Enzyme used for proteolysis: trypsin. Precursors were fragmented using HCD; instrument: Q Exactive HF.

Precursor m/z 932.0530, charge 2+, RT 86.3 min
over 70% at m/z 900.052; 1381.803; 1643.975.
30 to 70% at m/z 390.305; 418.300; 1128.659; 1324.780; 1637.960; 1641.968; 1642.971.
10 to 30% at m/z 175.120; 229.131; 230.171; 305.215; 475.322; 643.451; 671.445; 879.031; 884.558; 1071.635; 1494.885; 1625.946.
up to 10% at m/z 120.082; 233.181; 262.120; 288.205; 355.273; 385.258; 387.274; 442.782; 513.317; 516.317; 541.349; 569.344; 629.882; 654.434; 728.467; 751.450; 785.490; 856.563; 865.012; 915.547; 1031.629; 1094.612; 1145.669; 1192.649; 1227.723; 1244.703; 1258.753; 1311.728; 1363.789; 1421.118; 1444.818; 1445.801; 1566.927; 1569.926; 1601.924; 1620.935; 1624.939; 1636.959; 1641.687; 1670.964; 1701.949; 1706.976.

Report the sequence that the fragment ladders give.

The neutral mass is 1862.091 Da for the 2+ precursor at m/z 932.0530.

y ions: C-terminus first, starting mass water plus a proton (19.018):
y1 175.120: +156.102 = R
y2 288.205: +113.085 = L/I
y3 387.274: +99.069 = V
y ion 1192.649: +805.375 = a gap, left open
y ion 1445.801: +253.152 = possibly P + R
Intact peptide (MH+) less the final y ion: 417.30 = L/I with the terminal +304.21

From the N-terminus, the b series, with one proton (1.007) as its origin:
b1 418.300: +417.293 = L/I with the terminal +304.21
b2 475.322: +57.022 = G
b4 671.445: +196.123 = possibly P + V
b5 728.467: +57.022 = G
b6 785.490: +57.023 = G
b7 884.558: +99.068 = V
b8 1031.629: +147.071 = F
b9 1145.669: +114.040 = N
b10 1258.753: +113.084 = L/I

Between the cleavages of b 1258.753 and y 387.274, by the precursor mass: 218.08 = possibly A + M(+15.99), or M + S

Together the steps give (+304.21)-LG<gap 196.123>GGVFNL<gap 218.08>VLR, with each open stretch written as its mass. Leu and Ile weigh the same, so both are written L.

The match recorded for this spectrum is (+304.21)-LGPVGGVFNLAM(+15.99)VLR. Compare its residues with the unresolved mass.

196.123: PV, 196.121 by calculation
218.08: AM(+15.99), 218.073 by calculation
Total: 1862.077 Da calculated, 1862.091 Da from the precursor.

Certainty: 99%
Peak identities: 175.120 y1+; 288.205 y2+; 387.274 y3+; 1192.649 y11+; 1445.801 y14+; 418.300 b1+; 475.322 b2+; 671.445 b4+; 728.467 b5+; 785.490 b6+; 884.558 b7+; 1031.629 b8+; 1145.669 b9+; 1258.753 b10+; 541.349 y5-CH4SO+; 654.434 y6-CH4SO+; 915.547 y8-CH4SO+; 1071.635 y10-CH4SO+; 1128.659 y11-CH4SO+; 1227.723 y12-CH4SO+; 1324.780 y13-CH4SO+; 1381.803 y14-CH4SO+; 1670.964 b14-H2O+; 390.305 a1+; 643.451 a4+; 856.563 a7+; 900.052 parent-CH4SO++; 120.082 imm F; 305.215 cleaved tag